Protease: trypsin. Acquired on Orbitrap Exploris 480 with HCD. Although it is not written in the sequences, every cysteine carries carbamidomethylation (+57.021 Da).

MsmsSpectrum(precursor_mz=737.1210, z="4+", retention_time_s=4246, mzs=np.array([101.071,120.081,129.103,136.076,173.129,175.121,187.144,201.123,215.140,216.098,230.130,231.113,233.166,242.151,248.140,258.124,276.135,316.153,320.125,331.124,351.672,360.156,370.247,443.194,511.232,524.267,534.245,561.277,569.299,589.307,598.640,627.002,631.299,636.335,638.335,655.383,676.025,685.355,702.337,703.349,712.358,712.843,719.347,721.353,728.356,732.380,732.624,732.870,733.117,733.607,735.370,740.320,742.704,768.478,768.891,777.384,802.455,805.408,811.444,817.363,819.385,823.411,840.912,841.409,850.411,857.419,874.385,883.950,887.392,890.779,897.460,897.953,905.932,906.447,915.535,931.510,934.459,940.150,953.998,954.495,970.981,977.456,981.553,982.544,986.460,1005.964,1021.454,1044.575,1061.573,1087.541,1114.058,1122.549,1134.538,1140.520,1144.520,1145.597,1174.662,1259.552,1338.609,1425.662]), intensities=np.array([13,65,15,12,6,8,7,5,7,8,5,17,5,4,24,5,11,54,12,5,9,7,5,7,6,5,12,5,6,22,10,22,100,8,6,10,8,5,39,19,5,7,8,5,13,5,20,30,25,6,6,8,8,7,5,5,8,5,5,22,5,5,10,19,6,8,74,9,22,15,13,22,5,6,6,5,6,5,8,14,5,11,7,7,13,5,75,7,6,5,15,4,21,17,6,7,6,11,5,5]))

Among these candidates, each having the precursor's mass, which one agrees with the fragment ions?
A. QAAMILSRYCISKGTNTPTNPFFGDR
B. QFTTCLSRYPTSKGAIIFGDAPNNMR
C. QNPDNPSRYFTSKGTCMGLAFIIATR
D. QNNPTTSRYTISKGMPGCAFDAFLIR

B, peptide QFTTCLSRYPTSKGAIIFGDAPNNMR.

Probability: 0.99
Ion assignments: 101.07 [a1], 120.08 [imm(F)], 136.08 [imm(Y)], 173.13 [internal-LS-CO], 175.12 [y1], 201.12 [internal-LS], 242.15 [internal-GAI], 248.14 [a2], 258.12 [b2-H2O], 276.14 [b2], 316.15 [y5++], 320.13 [internal-FGD], 351.67 [y6++], 360.16 [b3-NH3], 370.25 [internal-KGAI], 511.23 [y9++], 524.27 [b13+++], 534.25 [y4], 631.30 [y5], 702.34 [y6], 712.84 [b12-H2O++], 732.38 [y20+++], 817.36 [y7], 823.41 [y22+++], 840.91 [b15-H2O++], 841.41 [b15-NH3++], 874.39 [y8], 890.78 [y24+++], 897.46 [b16-H2O++], 897.95 [b16-NH3++], 954.00 [b17-H2O++], 954.50 [b17-NH3++], 977.46 [b8-NH3], 1021.45 [y9], 1114.06 [b20-NH3++], 1134.54 [y10], 1140.52 [b9-NH3], 1145.60 [y21-H2O++], 1338.61 [b11-NH3], 1425.66 [b12-NH3]
Looks chimeric with: LTDGTVFDSSFER/2 at m/z 737.35, with 215.14 [b2], 740.32 [y6], 887.39 [y7], 986.46 [y8], 1259.55 [y11]